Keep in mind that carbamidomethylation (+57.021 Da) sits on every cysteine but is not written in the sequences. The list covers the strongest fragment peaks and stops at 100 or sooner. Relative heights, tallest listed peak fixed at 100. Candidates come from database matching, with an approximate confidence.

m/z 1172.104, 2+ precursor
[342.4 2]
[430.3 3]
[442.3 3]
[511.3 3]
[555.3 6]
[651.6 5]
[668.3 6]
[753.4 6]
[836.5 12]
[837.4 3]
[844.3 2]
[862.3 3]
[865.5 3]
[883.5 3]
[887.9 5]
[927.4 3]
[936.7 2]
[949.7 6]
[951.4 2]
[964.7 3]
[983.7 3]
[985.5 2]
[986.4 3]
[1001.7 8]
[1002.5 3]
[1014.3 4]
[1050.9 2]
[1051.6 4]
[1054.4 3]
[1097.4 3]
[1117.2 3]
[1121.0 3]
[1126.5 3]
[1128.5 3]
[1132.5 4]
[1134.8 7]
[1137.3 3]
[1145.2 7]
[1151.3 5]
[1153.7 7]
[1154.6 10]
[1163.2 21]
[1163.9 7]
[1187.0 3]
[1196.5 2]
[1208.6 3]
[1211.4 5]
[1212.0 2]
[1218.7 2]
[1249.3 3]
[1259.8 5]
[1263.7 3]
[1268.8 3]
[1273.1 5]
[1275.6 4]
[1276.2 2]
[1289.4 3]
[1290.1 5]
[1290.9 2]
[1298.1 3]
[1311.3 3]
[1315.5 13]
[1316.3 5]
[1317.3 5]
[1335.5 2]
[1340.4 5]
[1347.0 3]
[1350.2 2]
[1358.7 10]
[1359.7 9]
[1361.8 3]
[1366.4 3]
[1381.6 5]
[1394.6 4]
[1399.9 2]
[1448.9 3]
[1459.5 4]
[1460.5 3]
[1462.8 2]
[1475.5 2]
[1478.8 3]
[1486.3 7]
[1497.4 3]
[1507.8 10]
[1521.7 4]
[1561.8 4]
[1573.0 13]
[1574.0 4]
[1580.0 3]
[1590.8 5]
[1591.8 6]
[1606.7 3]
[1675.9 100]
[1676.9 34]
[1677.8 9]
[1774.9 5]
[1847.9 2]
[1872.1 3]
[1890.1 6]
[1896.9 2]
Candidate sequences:
1. INIIDVPGYFDFIGDAYAALR (firm, 99%)
Theoretical neutral mass: 2342.1947 Da | Matched intensity: 44% | Bonds covered: 9 of 20 | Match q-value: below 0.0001 | Precursor neutral mass: 2342.193 Da | Order not fixed by the main ion series: I1-I4, P7-G8, D11-F12, G14-Y17, A18-R21
Peak assignments: 430.3 is y4; 651.6 is b6-NH3; 668.3 is b6; 836.5 is y8; 837.4 is y8 M+1; 949.7 is y9; 985.5 is b9; 1132.5 is b10; 1163.2 is prec-H2O^2; 1358.7 is y12; 1359.7 is y12 M+1; 1394.6 is b12; 1507.8 is b13; 1521.7 is y13; 1561.8 is y14-NH3; 1675.9 is y15; 1676.9 is y15 M+1; 1774.9 is y16; 1890.1 is y17; 1896.9 is b17-NH3

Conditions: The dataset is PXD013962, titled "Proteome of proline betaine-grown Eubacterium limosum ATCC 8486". The biological source of the sample is Eubacterium limosum. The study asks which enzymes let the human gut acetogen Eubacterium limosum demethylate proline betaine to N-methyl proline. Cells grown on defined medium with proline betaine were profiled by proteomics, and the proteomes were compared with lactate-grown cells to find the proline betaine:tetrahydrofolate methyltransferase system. Anaerobic cultures harvested at OD600 0.45; cryogrinding, RIPA and urea/thiourea lysis, TCA precipitation, trypsin digestion; 2D LC (high-pH C18, 8 fractions, then low-pH C18) on Orbitrap Fusion with CID/ETD ion-trap MS2. Sample details: strain: ATCC 8486; material: cells; medium: defined medium with 50 mM proline betaine; treatment: growth substrate proline betaine. Digestion enzyme: trypsin. What were the spectra measured on? Orbitrap Fusion. Expect fragment mass errors of up to 0.5 m/z.